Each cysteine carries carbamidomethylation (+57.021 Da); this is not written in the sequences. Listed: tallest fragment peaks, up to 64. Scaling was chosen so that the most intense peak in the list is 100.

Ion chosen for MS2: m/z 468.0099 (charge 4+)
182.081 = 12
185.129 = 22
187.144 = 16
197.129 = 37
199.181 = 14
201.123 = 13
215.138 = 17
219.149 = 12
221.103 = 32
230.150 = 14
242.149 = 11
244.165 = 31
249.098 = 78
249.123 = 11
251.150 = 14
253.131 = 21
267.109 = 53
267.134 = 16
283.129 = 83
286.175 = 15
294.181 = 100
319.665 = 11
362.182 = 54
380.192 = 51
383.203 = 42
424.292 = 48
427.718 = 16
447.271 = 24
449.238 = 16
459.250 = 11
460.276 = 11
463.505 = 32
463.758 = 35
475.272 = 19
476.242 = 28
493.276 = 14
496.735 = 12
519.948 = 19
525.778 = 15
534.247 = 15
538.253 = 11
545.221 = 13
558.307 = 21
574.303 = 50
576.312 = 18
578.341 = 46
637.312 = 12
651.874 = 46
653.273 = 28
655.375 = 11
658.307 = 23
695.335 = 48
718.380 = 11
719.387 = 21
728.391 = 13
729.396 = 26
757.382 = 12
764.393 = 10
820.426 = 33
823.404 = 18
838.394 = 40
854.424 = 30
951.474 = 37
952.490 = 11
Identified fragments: 294.181 y_2 +FK, 538.253 y_4 +ED, 653.273 y_5 +D, 838.394 y_7 +GK, 951.474 y_8 +L, 476.242 y_8++, 525.778 y_9++ +V, 574.303 y_10++ +P, 383.203 y_10+++, 267.109 b_2 +EH, 380.192 b_3 +L, 493.276 b_4 +I, 249.098 b_2-H2O, 362.182 b_3-H2O, 576.312 b_5-H2O, 463.505 precursor-H2O++++, 187.144 IT-CO internal, 197.129 PV internal, 215.138 IT internal, 230.150 TK internal, 251.150 HL internal, 463.758 precursor-H2O++++ isotope
Candidate: EHLITKPVLGKDEDFK (confidence 99%)
Modified residues: none | Calculated monoisotopic mass: 1868.0044 Da | Share of listed intensity explained: 46% | Bond coverage: 10 of 15 | From protein: Bifunctional glutamate/proline--tRNA ligase (EPRS1, P07814) | Species: Homo sapiens | Order not fixed by the main ion series: E1-H2, T5-K6, G10-K11, E13-D14, F15-K16

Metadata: In terms of species, the sample is from Homo sapiens. Fragmented using HCD.